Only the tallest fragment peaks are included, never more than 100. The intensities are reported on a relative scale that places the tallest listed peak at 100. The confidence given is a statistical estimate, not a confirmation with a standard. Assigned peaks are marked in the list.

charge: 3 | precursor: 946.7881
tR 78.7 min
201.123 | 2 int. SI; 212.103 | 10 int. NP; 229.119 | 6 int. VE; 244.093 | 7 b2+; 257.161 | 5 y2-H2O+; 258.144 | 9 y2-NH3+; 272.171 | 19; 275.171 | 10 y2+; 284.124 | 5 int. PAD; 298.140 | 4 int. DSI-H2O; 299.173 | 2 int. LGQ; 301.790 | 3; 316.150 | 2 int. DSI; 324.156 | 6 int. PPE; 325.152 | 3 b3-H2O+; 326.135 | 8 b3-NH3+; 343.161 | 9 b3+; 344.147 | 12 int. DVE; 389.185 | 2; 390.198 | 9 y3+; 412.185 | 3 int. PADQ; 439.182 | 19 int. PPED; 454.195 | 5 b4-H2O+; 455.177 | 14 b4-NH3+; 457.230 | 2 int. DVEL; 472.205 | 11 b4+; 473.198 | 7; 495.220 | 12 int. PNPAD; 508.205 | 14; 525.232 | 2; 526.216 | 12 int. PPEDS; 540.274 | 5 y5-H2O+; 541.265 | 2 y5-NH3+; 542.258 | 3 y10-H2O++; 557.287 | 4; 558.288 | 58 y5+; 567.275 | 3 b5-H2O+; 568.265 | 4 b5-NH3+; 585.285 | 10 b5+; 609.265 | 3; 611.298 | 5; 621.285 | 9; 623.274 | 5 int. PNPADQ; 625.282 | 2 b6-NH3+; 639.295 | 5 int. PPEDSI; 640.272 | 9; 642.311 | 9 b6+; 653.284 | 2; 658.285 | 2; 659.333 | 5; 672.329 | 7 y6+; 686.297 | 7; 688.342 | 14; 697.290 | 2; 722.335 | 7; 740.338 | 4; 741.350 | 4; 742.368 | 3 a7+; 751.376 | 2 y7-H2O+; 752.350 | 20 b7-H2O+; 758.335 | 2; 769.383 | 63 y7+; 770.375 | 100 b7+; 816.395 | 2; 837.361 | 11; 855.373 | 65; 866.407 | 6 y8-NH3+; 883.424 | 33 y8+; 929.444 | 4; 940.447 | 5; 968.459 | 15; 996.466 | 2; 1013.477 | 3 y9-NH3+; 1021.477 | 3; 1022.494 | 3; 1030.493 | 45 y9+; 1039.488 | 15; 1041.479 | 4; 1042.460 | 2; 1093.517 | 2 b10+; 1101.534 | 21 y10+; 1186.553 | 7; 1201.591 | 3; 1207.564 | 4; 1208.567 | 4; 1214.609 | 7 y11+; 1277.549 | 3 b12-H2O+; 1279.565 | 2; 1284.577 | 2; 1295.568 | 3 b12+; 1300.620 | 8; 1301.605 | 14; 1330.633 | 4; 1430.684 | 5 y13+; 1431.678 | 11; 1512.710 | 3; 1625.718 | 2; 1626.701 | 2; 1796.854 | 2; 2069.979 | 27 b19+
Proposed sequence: QDVELGQPPEDSITDLAFNPNPADQK
ID confidence: secure
PTMs: none
Formula: C122H188N32O46
Monoisotopic mass: 2837.3355 Da
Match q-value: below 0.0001
Taxon: Sordaria macrospora
Precursor neutral mass: 2837.342 Da

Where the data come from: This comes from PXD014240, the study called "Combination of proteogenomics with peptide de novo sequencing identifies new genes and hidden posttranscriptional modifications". Biological source: Sordaria macrospora. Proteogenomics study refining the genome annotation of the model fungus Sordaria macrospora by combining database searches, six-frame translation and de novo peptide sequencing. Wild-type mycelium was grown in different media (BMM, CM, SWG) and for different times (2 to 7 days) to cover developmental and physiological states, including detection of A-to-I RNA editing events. The sample: strain: R19027 (wild type); genotype: wild type; genome: PRJNA391581; material: mycelium; time: 7 days; medium: BMM liquid medium; method: trypsin digestion, pH 8. The enzyme used for digestion was trypsin.